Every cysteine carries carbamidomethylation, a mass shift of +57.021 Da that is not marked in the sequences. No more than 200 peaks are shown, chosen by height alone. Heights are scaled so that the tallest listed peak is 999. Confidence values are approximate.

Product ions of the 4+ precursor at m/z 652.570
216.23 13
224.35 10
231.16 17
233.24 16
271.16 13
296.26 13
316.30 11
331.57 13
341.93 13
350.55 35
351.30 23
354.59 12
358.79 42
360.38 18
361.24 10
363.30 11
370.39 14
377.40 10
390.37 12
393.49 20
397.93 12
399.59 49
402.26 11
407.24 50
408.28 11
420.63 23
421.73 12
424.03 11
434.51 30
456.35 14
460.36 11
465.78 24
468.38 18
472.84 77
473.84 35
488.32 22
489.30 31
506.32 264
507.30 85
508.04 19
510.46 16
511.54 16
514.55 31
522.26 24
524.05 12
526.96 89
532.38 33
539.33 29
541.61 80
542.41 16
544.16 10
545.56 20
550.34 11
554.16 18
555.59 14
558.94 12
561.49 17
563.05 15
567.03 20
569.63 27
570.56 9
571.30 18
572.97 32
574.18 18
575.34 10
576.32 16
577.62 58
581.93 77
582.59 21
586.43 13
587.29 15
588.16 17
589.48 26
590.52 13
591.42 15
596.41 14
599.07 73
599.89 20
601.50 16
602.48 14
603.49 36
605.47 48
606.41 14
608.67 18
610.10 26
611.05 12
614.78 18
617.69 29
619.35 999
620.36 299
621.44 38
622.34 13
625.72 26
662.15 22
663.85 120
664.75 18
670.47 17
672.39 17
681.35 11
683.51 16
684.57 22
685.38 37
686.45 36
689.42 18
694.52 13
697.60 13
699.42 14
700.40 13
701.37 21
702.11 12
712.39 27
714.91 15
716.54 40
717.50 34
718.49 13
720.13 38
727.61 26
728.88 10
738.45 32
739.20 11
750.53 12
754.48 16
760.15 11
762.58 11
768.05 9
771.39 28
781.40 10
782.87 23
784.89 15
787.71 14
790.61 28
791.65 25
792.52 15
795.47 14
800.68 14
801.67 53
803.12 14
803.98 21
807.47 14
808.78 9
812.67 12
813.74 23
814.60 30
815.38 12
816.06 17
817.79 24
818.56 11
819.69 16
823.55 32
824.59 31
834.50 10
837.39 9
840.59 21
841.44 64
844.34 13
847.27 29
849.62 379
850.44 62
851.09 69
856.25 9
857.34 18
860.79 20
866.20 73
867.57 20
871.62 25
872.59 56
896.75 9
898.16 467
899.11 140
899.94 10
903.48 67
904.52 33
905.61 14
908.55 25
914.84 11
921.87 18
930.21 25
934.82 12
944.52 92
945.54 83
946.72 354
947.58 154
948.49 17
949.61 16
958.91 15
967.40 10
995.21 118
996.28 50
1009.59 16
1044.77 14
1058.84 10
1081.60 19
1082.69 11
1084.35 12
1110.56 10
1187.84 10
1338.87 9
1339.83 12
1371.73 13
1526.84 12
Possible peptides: {"RSFDIPPPPM(+15.99)DEKHPYYSSISK": "99%"}
Modifications: oxidation on M10 | Explained intensity: 43% | Bond coverage: 8 of 21 | Neutral mass: 2606.251 Da | Residues whose order the peaks leave open: R1-D4, P9-M10, D11-H14, P15-Y16, Y17-K22
Interpreted peaks: 619.35 -> b5, 898.16 -> y15(2+), 849.62 -> y14(2+), 946.72 -> y16(2+), 620.36 -> b5 M+1, 506.32 -> b4, 663.85 -> y17(3+), 995.21 -> y17(2+), 944.52 -> y8, 507.30 -> b4 M+1, 716.54 -> b6, 489.30 -> b4-17, 727.61 -> y12(2+), 488.32 -> b4-18, 684.57 -> y6

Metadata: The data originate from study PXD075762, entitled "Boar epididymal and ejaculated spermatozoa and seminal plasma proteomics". Sample from Sus scrofa domesticus. The study characterises the proteomes of boar epididymal spermatozoa, ejaculated spermatozoa and seminal plasma to identify seminal plasma proteins bound to ejaculated sperm. Pooled samples from several boars were separated by SDS-PAGE into 20 gel bands each, and each band was analysed by nanoLC-MS/MS, in technical triplicate for the sperm samples. Sample conditions: strain: Pietrain; material: epididymal spermatozoa; health: mature fertile; fraction: gel band 18; extract: SDS extraction, SDS-PAGE in-gel tryptic digest. Peptides were generated by digestion with trypsin. Acquired on LTQ Orbitrap Velos with CID. Low-resolution MS/MS; allow 0.5 m/z on fragment masses.